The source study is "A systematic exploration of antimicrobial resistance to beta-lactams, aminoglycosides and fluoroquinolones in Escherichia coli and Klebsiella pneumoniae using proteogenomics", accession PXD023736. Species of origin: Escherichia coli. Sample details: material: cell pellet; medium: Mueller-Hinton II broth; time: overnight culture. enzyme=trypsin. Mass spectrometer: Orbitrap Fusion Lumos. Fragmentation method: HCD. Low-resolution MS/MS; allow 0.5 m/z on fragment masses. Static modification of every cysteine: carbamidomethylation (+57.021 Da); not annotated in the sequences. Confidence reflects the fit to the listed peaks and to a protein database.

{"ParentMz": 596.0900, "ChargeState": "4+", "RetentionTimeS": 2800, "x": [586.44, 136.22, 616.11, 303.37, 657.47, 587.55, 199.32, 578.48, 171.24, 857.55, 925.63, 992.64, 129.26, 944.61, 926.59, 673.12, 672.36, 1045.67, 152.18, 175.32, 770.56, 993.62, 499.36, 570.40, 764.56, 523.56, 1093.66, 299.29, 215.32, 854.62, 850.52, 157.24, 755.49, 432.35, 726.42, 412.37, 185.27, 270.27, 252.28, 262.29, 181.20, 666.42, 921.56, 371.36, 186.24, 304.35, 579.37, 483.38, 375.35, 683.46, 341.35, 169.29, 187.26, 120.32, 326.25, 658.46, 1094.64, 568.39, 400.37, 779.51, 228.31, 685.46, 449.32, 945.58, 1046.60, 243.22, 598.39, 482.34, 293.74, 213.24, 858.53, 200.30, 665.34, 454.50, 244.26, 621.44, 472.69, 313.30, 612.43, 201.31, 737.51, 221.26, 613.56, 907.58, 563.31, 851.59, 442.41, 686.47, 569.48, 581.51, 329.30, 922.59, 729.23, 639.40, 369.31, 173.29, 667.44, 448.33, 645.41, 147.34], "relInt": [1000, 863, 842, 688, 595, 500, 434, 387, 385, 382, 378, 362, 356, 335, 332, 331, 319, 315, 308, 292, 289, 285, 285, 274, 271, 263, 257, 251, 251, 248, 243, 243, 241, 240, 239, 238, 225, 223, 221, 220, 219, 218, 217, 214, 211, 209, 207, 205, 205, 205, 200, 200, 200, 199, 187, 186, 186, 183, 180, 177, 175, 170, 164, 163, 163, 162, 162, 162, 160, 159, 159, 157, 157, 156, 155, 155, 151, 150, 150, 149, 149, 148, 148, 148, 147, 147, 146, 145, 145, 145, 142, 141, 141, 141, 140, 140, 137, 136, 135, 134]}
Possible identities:
1. EIIKDVGVAIIGQTSSLAPADKR (confidence 0.99)
Modifications: none; Theoretical neutral mass: 2380.3326 Da; Precursor mass error: -0.7 ppm; Cleavages seen: 14 of 22; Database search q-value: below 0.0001; Protein match: Thymidine phosphorylase (deoA, Q8XB35); Organism: Escherichia coli; Measured neutral mass: 2380.331 Da
Peak assignments: 152.18 = y2++ | 157.24 = y1-H2O+ | 175.32 = y1+ | 243.22 = b2+ | 303.37 = y2+ | 400.37 = y3-H2O+ | 523.56 = y10++ | 568.39 = y5-H2O+ | 586.44 = y5+ | 616.11 = y12++ | 657.47 = y6+ | 658.46 = y6+ isotope | 672.36 = y13++ | 729.23 = y14++ | 737.51 = b7-H2O+ | 755.49 = b7+ | 764.56 = y15++ | 770.56 = y7+ | 854.62 = b8+ | 857.55 = y8+ | 858.53 = y8+ isotope | 907.58 = b9-H2O+ | 925.63 = b9+ | 944.61 = y9+ | 945.58 = y9+ isotope | 1045.67 = y10+ | 1046.60 = y10+ isotope